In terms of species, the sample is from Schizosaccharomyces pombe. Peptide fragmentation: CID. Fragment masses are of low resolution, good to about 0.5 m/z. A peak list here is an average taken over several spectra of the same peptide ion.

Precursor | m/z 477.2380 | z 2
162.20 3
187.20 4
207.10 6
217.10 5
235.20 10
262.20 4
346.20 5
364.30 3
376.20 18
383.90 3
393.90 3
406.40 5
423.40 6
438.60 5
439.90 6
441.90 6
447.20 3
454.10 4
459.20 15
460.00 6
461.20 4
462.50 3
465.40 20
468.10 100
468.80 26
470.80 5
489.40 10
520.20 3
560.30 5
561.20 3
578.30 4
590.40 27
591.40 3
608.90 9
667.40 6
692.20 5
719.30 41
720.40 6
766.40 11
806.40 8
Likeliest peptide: FSETLNSR, probability 99%
Modifications: none
Formula: C40H64N12O15
Theoretical neutral mass: 952.4614 Da
Backbone bonds with an ion: 6 of 7
Order not fixed by the main ion series: S7-R8
Peak assignments: 207.10 a2 | 217.10 b2-H2O | 235.20 b2 | 262.20 y2 | 346.20 b3-H2O | 364.30 b3 | 376.20 y3 | 447.20 b4-H2O | 465.40 b4 | 468.10 p-H2O 2+ | 489.40 y4 | 560.30 b5-H2O | 578.30 b5 | 590.40 y5 | 591.40 y5 isotope | 719.30 y6 | 720.40 y6 isotope | 806.40 y7